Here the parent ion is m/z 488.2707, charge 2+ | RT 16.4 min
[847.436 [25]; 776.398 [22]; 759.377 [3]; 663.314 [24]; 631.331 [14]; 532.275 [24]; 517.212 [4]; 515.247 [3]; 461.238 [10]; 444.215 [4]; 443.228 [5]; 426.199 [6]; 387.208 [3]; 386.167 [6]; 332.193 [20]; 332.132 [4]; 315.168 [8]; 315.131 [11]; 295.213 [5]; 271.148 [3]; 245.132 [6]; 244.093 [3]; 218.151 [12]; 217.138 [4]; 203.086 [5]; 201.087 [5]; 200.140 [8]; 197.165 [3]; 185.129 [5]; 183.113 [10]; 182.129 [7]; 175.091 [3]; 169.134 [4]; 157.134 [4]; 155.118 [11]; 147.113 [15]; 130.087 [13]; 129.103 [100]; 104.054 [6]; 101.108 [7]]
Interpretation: KALMAENAK 0.99
Monoisotopic mass: 974.5219 Da; Mass error: +5.1 ppm; Explained intensity: 89%; Backbone bonds with an ion: 8 of 8; Measured neutral mass: 974.527 Da
Matched peaks:
y1+ 147.113
y2+ 218.151
y3+ 332.193
y4+ 461.238
y5+ 532.275
y6+ 663.314
y7+ 776.398
y8+ 847.436
b2+ 200.140
y1-H2O+ 129.103
y1-NH3+ 130.087
y3-NH3+ 315.168
y4-H2O+ 443.228
y4-NH3+ 444.215
y5-NH3+ 515.247
y7-NH3+ 759.377
b2-H2O+ 182.129
b2-NH3+ 183.113
b3-H2O+ 295.213
a1+ 101.108
AL-CO internal 157.134
MA-CO internal 175.091
AL internal 185.129
AE internal 201.087
MA internal 203.086
LM-CO internal 217.138
EN internal 244.093
LM internal 245.132
AEN internal 315.131
AENA internal 386.167
ALMA internal 387.208
imm M 104.054

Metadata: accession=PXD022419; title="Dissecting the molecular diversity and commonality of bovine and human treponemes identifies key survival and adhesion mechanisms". Recorded for this sample: material: cell pellet. Protein digestion was performed with trypsin. Run on Q Exactive.